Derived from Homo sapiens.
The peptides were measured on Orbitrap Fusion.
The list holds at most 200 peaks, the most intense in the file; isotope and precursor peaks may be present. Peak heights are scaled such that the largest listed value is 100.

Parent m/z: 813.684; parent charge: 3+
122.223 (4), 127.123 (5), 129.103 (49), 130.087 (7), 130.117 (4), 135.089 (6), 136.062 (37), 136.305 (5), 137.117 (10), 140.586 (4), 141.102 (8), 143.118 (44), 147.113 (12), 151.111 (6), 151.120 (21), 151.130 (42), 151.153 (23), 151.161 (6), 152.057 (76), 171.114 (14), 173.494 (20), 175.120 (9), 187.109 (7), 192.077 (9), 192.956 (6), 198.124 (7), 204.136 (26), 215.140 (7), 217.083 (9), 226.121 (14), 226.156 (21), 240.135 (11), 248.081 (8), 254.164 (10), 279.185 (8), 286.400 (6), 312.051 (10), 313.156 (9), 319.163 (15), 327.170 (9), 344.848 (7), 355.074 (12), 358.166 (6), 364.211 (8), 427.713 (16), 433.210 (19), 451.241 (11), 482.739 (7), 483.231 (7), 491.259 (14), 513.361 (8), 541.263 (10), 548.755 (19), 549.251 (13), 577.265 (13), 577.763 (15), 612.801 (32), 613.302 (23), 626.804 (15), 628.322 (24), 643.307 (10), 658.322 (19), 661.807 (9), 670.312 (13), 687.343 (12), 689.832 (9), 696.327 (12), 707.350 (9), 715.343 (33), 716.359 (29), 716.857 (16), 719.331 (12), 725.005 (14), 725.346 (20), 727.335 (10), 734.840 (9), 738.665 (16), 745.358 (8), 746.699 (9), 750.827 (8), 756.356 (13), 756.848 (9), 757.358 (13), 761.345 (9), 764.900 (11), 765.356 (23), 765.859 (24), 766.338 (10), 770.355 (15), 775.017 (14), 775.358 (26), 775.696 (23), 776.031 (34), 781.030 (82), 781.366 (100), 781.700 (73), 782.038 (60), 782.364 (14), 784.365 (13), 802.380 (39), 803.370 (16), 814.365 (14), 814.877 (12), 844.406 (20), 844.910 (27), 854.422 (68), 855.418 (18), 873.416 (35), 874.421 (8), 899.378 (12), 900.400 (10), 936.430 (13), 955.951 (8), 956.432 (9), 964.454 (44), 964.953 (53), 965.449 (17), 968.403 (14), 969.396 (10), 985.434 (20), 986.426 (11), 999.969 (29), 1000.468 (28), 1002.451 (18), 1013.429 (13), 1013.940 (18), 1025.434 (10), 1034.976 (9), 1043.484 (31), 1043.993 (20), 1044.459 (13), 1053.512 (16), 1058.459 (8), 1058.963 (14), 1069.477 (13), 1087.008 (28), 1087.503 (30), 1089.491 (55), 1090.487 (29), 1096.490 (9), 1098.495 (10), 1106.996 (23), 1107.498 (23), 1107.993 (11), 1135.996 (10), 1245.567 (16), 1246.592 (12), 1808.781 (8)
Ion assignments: 147.113 y1+ | 204.136 y2+ | 319.163 y3+ | 433.210 y4+ | 658.322 y6+ | 715.343 y7+ | 802.380 y8+ | 873.416 y9+ | 1002.451 y10+ | 1089.491 y11+ | 1245.567 y13+ | 687.343 y14++ | 226.156 b2+ | 541.263 b5+ | 670.312 b6+ | 784.365 b7+ | 899.378 b8+ | 129.103 y1-H2O+ | 130.087 y1-NH3+ | 187.109 y2-NH3+ | 985.434 y10-NH3+ | 1058.459 y21-H3PO4++ | 1106.996 y22-H3PO4++ | 279.185 b3-H2O+ | 140.586 b3-NH3++ | 766.338 b7-H2O+ | 968.403 b9-H3PO4+ | 1096.490 b10-H3PO4+ | 548.755 b10-H3PO4++ | 577.265 b11-H3PO4++ | 626.804 b12-H3PO4++ | 734.840 b14-H3PO4++ | 770.355 b15-H3PO4++ | 1069.477 b21-H3PO4++ | 756.356 a7+ | 781.030 parent-H3PO4+++ | 313.156 internal ASGP | 549.251 b10-H3PO4++ M+1 | 577.763 b11-H3PO4++ M+1 | 757.358 a7+ M+1 | 781.366 parent-H3PO4+++ M+1 | 781.700 parent-H3PO4+++ M+2 | 782.038 parent-H3PO4+++ M+3 | 803.370 y8+ M+1 | 874.421 y9+ M+1 | 969.396 b9-H3PO4+ M+1 | 986.426 y10-NH3+ M+1 | 1058.963 y21-H3PO4++ M+1 | 1090.487 y11+ M+1 | 1107.498 y22-H3PO4++ M+1 | 1107.993 y22-H3PO4++ M+2
Plausible peptides:
- KPAEDENDS[Phospho]KGVSEASGPQNDGK	very strong, 99%
Elemental formula: C94H152N29O45P; Monoisotopic mass: 2438.0235 Da; Intensity explained: 41%; Bonds covered: 17 of 22; From protein: Protein SSX1 (SSX1, Q16384); Taxon: Homo sapiens; Measured neutral mass: 2438.030 Da; Stretches of unproven order: K1-P2, A3-D5, G11-V12, P18-Q19